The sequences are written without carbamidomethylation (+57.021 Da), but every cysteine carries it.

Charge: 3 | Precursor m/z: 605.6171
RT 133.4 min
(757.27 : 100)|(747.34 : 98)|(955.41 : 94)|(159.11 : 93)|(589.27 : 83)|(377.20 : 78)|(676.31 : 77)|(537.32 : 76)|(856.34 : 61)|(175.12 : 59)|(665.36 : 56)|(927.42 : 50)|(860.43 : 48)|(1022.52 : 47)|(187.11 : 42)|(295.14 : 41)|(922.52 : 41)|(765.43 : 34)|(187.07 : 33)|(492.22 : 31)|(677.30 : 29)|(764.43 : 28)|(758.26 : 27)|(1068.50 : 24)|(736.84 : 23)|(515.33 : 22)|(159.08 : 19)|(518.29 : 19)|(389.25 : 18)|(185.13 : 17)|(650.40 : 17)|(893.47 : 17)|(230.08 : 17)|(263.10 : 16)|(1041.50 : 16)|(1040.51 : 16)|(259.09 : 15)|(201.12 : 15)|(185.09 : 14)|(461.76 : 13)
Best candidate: GGDLNYDVVIASPDAMR, carrying a sodium ion in place of a proton (+21.982 Da) at an undetermined site
Match probability: 90%
Organism: Pseudomonas aeruginosa
Peak assignments: internal AS at 159.08, y1 at 175.12, internal SP at 185.09, internal IA at 185.13, internal DA at 187.07, b3 at 230.08, y5++ at 295.14, y3 at 377.20, y4 at 492.22, y5 at 589.27, y6 at 676.31, y13++ at 736.84, y7 at 747.34, b7 at 757.27, b8 at 856.34, y8 at 860.43, a9 at 927.42, b9 at 955.41, a10 at 1040.51, a10 13C at 1041.50, b10 at 1068.50

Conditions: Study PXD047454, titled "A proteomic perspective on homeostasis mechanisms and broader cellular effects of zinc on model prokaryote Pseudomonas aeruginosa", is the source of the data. Species sampled: Pseudomonas aeruginosa PAO1. The sample: material: cells; medium: M9 minimal medium; time: 16 h (mid-log phase). The proteins had been digested by trypsin. For these measurements the instrument was Q Exactive.